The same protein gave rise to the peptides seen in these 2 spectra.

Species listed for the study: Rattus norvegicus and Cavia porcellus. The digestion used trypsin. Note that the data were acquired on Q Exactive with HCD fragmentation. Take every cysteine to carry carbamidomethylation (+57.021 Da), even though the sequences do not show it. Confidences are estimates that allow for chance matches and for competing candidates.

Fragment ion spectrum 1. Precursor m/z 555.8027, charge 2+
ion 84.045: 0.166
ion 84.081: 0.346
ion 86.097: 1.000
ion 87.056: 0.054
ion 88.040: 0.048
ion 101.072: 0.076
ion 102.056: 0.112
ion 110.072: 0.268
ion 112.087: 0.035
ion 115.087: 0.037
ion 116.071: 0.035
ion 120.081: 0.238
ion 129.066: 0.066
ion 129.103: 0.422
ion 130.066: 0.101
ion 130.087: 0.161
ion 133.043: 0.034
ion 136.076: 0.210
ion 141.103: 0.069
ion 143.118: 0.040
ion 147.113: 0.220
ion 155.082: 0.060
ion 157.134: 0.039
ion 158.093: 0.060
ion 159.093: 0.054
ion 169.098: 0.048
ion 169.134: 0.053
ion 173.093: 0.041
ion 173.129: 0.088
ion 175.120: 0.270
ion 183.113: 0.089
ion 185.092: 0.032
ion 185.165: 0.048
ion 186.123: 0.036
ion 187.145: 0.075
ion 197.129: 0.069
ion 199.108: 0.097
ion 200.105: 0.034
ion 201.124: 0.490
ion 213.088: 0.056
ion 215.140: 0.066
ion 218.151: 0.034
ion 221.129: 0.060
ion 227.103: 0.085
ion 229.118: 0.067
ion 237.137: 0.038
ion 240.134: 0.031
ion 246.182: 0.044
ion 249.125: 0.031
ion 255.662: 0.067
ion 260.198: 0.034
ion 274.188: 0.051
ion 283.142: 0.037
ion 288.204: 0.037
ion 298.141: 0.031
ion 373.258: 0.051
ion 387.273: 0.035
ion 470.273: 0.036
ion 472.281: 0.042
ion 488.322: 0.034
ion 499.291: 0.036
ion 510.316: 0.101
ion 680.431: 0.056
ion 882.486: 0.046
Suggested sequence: DLSDGIHVVR
Probability correct: 0.99
Peak annotations:
86.10	imm(L/I)
201.12	a2
175.12	y1
110.07	imm(H)
510.32	y4
229.12	b2
158.09	y1-NH3
373.26	y3
274.19	y2
88.04	a1
882.49	y8
112.09	imm(R-NH3)
298.14	b3-H2O

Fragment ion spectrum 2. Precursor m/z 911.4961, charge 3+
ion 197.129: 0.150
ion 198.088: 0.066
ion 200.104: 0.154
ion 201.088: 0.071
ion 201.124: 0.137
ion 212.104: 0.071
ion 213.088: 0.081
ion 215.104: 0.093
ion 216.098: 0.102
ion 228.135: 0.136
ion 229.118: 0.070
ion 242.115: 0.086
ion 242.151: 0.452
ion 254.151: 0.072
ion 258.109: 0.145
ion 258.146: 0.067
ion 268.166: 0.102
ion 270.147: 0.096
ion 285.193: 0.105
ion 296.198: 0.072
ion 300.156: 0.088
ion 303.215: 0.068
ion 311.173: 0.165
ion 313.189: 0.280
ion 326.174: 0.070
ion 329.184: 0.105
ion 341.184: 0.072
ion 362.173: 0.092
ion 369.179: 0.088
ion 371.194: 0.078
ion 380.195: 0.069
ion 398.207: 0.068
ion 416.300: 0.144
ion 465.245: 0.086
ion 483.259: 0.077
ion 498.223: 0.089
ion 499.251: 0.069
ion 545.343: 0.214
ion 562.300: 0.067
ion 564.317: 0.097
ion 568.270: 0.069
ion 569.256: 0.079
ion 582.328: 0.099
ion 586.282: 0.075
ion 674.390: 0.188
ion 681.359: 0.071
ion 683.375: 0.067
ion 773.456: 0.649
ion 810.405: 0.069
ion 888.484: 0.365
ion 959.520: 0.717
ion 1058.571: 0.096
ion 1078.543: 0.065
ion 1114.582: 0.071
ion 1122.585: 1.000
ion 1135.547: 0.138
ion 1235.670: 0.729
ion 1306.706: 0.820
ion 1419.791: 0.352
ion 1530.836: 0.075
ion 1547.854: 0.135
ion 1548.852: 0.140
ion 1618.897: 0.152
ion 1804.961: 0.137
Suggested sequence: AGLASTVQSLGEAQLALYADVEELKR
Probability correct: 0.99
Peak annotations:
1122.59	y9
1306.71	y11
1235.67	y10
959.52	y8
773.46	y6
242.15	b3
888.48	y7
1419.79	y12
313.19	b4
545.34	y4
674.39	y5
200.10	internal AQ
1618.90	y14
258.11	internal GEA
416.30	y3
1548.85	y13 isotope
1804.96	y16
201.12	internal TV
228.14	internal VQ
1547.85	y13
285.19	a4
329.18	y5-NH3(2+)
216.10	internal QS
582.33	b7-H2O
215.10	internal DV
300.16	internal LGE
371.19	internal LGEA
483.26	b6-H2O
1530.84	y13-NH3
1114.58	b12
201.09	internal EA
229.12	internal VE
303.22	y2
258.15	internal SLG
198.09	internal QS-H2O

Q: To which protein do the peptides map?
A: Cytoskeleton associated protein 4 (CKAP4, A0A286XJA8, Cavia porcellus).

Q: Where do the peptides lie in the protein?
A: DLSDGIHVVR (142-151), AGLASTVQSLGEAQLALYADVEELKR (393-418).

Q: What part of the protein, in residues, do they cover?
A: They account for 36 of the protein's 527 residues (7%).